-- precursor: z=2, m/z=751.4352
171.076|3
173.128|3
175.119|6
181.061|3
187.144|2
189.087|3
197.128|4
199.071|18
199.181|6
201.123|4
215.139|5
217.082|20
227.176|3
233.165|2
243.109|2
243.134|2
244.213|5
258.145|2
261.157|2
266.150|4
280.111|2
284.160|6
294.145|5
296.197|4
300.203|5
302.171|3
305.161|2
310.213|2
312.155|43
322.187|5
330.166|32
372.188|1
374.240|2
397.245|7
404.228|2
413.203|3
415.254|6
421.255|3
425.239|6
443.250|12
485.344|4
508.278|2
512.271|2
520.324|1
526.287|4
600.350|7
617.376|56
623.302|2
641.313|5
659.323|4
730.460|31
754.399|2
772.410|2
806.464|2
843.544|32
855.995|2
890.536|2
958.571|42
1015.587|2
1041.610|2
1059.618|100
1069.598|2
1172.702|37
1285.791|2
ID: ESIITDIIPVVFR (0.99)
Modified residues: none; Formula: C70H116N16O20; Theoretical neutral mass: 1500.8552 Da; Precursor mass error: +0.4 ppm; Matched intensity: 87%; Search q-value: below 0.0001; From protein: Uncharacterized protein (EHI_035980, C4M7F7); Precursor neutral mass: 1500.856 Da; Residues the ladder does not order: E1-S2
Ions assigned: 175.119 y1 +R; 322.187 y2 +F; 421.255 y3 +V; 520.324 y4 +V; 617.376 y5 +P; 730.460 y6 +I; 843.544 y7 +I; 958.571 y8 +D; 1059.618 y9 +T; 1172.702 y10 +I; 1285.791 y11 +I; 217.082 b2 +ES; 330.166 b3 +I; 443.250 b4 +I; 659.323 b6 +TD; 772.410 b7 +I; 305.161 y2-NH3; 404.228 y3-NH3; 600.350 y5-NH3; 1041.610 y9-H2O; 199.071 b2-H2O; 312.155 b3-H2O; 425.239 b4-H2O; 526.287 b5-H2O; 641.313 b6-H2O; 754.399 b7-H2O; 189.087 a2; 302.171 a3; 415.254 a4; 173.128 SI-CO internal; 187.144 IT-CO internal; 197.128 PV internal; 199.181 II-CO internal; 201.123 SI internal; 215.139 IT internal; 227.176 II internal; 296.197 PVV internal; 310.213 IPV internal

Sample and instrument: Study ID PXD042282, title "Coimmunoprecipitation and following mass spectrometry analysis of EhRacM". Organism(s): Entamoeba histolytica HM-1:IMSS. Recorded for this sample: strain: HM-1:IMSS; material: trophozoites; genotype: empty vector (pEhEx-HA mock); treatment: DSP crosslinking; medium: BIS medium; extract: anti-HA co-immunoprecipitation eluate. Peptides were produced with trypsin as the protease. Instrument used: Orbitrap Fusion Lumos.